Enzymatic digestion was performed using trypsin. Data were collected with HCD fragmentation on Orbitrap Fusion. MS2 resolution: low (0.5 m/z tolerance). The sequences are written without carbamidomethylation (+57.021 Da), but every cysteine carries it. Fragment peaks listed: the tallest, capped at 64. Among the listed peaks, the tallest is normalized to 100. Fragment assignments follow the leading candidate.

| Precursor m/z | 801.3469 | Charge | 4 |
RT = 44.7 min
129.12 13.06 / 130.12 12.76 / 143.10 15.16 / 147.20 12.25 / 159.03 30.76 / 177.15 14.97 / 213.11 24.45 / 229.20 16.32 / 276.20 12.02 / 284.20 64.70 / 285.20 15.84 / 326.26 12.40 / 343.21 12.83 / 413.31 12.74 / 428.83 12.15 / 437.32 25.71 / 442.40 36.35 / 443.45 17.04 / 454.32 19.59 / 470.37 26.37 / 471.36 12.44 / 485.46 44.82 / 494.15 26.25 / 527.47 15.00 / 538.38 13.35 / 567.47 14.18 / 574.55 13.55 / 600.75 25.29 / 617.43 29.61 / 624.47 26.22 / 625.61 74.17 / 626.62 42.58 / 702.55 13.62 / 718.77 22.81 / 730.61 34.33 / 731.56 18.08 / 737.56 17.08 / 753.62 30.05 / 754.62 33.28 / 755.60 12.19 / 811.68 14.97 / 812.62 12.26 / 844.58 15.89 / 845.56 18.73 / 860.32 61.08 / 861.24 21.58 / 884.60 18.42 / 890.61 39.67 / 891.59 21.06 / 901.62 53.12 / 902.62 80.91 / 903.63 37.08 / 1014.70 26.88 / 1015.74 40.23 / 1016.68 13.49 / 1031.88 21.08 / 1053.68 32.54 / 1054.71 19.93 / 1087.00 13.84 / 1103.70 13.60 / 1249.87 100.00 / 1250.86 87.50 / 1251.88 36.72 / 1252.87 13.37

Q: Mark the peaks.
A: y1 = 147.20 | y4 = 567.47 | y5 = 624.47 | y6 = 753.62 | y7 = 890.61 | y8 = 1053.68 | y8^2+ = 527.47 | y10 = 1249.87 | y10^2+ = 625.61 | y11^2+ = 718.77 | y14^2+ = 860.32 | b5 = 617.43 | b7 = 844.58 | b8 = 901.62 | b9 = 1014.70 | b11^2+ = 600.75 | a6 = 702.55 | b6 or y19^3+ = 730.61 | b17^2+ or b8-NH3 = 884.60 | y7 13C = 891.59 | y8 13C = 1054.71 | y10 13C = 1250.86

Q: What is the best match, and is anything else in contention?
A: GFCHDLNGIQGGNNPDAWPVYHEGCMEK (very strong, 99%)